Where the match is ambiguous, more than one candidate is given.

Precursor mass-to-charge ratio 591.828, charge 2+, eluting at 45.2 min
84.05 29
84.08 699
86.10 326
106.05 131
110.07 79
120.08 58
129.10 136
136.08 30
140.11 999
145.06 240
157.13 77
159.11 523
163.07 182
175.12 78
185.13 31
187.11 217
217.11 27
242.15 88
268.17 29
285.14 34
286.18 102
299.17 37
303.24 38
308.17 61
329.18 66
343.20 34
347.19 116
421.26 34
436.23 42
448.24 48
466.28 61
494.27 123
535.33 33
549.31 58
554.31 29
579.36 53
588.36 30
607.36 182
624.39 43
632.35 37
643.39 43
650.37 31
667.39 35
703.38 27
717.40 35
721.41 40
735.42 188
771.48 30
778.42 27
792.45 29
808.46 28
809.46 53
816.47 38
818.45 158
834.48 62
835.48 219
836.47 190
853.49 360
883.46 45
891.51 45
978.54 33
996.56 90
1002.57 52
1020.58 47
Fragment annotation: {"y1 +S": 106.05, "y2 +G": 163.07, "y3 +K(+56.03)": 347.19, "y4 +T": 448.24, "y8": 883.46, "y9 +I": 996.56, "b2 +SV": 187.11, "b5 +IGH": 494.27, "b6 +L": 607.36, "b7 +Q": 735.42, "b8 +T": 836.47, "b9 +K(+56.03)": 1020.58, "y2-H2O": 145.06, "y3-H2O": 329.18, "y9-H2O": 978.54, "b7-H2O": 717.40, "b8-H2O": 818.45, "b9-H2O": 1002.57, "a2": 159.11, "a5": 466.28, "a6": 579.36, "int. LQ": 242.15, "int. TK(+56.03)-H2O": 268.17, "int. TK(+56.03)": 286.18, "int. IGH": 308.17, "int. LQT": 343.20, "int. IGHL": 421.26, "int. GHLQ": 436.23, "immonium Q-NH3": 84.05, "immonium L/I": 86.10, "immonium H": 110.07}
Proposed peptide: SVIGHLQTK(+56.03)GS - 0.90
Modified residues: propionylation on K9; Formula: C51H87N15O17; Explained intensity: 50%; Bond coverage: 8 of 10; Protein's organism: Homo sapiens

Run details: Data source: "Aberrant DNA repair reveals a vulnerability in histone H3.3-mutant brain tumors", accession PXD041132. The sample was sourced from Homo sapiens. Conditions of this sample: strain: U2OS; material: cells (histone gel bands from total extract). The digest was prepared with trypsin. Spectra from Q Exactive HF, fragmentation method HCD.